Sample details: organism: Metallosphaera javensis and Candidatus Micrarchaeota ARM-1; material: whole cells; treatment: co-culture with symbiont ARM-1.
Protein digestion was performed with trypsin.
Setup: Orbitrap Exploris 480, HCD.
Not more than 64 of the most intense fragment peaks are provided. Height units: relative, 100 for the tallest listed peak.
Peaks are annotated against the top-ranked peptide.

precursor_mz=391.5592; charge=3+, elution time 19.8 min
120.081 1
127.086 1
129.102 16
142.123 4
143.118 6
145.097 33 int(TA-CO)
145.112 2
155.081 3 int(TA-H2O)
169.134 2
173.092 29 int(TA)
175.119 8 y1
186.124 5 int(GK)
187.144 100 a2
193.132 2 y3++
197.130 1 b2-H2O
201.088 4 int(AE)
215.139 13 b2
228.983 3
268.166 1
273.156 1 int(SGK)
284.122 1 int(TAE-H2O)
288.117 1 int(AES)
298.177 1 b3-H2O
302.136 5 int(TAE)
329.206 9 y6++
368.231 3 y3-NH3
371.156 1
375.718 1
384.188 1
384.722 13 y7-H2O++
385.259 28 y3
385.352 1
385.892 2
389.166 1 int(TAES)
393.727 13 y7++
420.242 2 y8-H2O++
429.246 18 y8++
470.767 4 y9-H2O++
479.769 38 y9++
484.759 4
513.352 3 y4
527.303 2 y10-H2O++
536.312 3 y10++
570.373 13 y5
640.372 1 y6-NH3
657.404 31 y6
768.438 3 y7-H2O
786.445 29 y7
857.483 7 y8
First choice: TLTAESGKPIR [0.99]
PTMs: none
Elemental formula: C50H89N15O17
Theoretical neutral mass: 1171.6561 Da
Precursor mass error: -0.3 ppm
Matched intensity: 90%
Cleavages seen: 9 of 10
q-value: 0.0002
Precursor neutral mass: 1171.656 Da
Order not shown by the fragments: P9-I10